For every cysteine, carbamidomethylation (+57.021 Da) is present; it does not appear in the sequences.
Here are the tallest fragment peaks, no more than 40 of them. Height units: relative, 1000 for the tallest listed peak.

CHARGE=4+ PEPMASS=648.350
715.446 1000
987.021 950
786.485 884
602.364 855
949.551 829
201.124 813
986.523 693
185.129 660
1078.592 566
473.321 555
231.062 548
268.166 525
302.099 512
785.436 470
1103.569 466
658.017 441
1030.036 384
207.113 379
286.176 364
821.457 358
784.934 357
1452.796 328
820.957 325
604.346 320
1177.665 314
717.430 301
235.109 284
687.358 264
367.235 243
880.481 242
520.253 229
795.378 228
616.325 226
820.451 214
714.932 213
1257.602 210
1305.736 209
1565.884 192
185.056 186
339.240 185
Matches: {"AITVFSPDGHLFQVEYALEAVRK": 0.99}
Modified residues: none | Backbone bonds with an ion: 15 of 22 | Residues the ladder does not order: A1-I2, P7-D8, G9-H10, F12-Q13, A20-K23
Peak assignments:
185.129: b2
201.124: internal-TV
207.113: internal-FS-CO
235.109: internal-FS
268.166: b3-H2O
286.176: b3
367.235: b4-H2O
473.321: y4
520.253: internal-PDGHL
602.364: y5
658.017: y17(3+)
715.446: y6
786.485: y7
880.481: y15(2+)
949.551: y8
986.523: y17(2+)
987.021: y17(2+) iso1
1030.036: y18(2+)
1078.592: y9
1103.569: y19(2+)
1177.665: y10
1452.796: y12
1565.884: y13

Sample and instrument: Experimental condition: organism: Arabidopsis thaliana; strain: Columbia; material: submerged culture medium; genotype: wild type; medium: B5 liquid medium with 1% sucrose; extract: Lys-C/trypsin digest. The digesting enzyme was trypsin. MS/MS on Q Exactive, fragmentation by HCD.